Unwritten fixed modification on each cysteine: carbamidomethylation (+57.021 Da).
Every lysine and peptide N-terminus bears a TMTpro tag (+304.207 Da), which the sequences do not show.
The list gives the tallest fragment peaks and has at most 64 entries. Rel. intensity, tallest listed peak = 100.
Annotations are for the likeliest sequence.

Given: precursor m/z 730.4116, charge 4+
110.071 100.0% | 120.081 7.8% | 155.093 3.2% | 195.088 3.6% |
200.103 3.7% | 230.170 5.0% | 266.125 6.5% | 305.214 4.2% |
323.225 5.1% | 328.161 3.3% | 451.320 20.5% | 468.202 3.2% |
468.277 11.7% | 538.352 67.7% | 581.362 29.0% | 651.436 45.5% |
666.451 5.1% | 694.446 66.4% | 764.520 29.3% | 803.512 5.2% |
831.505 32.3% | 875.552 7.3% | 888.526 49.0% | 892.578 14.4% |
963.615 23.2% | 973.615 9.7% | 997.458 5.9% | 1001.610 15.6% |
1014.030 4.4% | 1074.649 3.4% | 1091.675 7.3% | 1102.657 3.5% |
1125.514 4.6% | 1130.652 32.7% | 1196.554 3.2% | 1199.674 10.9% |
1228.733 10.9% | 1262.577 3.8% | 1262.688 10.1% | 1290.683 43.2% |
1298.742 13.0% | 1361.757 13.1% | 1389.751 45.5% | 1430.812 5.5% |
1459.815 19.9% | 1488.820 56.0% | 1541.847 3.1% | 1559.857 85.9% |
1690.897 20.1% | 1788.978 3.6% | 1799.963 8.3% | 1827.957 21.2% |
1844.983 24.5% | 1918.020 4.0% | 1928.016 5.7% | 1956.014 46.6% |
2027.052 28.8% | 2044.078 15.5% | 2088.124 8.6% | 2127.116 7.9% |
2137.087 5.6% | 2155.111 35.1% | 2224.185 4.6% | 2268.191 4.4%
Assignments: 451.320 -> y(1); 538.352 -> y(2); 651.436 -> y(3); 764.520 -> y(4); 892.578 -> y(5); 963.615 -> y(6); 1091.675 -> y(7); 1228.733 -> y(8); 1430.812 -> y(10); 1788.978 -> y(13); 1918.020 -> y(14); 2088.124 -> y(16); 468.277 -> b(1); 581.362 -> b(2); 694.446 -> b(3); 831.505 -> b(4); 888.526 -> b(5); 1001.610 -> b(6); 1130.652 -> b(7); 1290.683 -> b(8); 1389.751 -> b(9); 1488.820 -> b(10); 1559.857 -> b(11); 1690.897 -> b(12); 1827.957 -> b(13); 1956.014 -> b(14); 2027.052 -> b(15); 1014.030 -> b(15)++; 2155.111 -> b(16); 2268.191 -> b(17); 875.552 -> y(5)-NH3; 1074.649 -> y(7)-NH3; 1541.847 -> b(11)-H2O; 2137.087 -> b(16)-H2O; 666.451 -> a(3); 803.512 -> a(4); 973.615 -> a(6); 1102.657 -> a(7); 1262.688 -> a(8); 1361.757 -> a(9); 1799.963 -> a(13); 1928.016 -> a(14); 2127.116 -> a(16); 1459.815 -> p++; 195.088 -> int(HG); 200.103 -> int(QA); 266.125 -> int(HQ); 328.161 -> int(QAQ); 468.202 -> int(AMHQ); 110.071 -> H immonium; 305.214 -> cleaved tag
Possible identities: {"YLLHGLECVVAMHQAQLISK": "99%"}
Formula: C119[13C]14H218N30[15N]4O34S2; Calculated monoisotopic mass: 2917.6167 Da; Share of listed intensity explained: 91%; Bond coverage: 19 of 19; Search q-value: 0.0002; Measured neutral mass: 2917.617 Da; Stretches of unproven order: none

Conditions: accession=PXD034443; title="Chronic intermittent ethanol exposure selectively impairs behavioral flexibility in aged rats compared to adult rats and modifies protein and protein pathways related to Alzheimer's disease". The sample was sourced from Rattus norvegicus. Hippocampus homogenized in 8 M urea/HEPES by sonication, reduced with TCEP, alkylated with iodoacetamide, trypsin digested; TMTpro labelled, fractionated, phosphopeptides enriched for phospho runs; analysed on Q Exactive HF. The proteins underwent trypsin digestion. Acquisition was done on Q Exactive HF.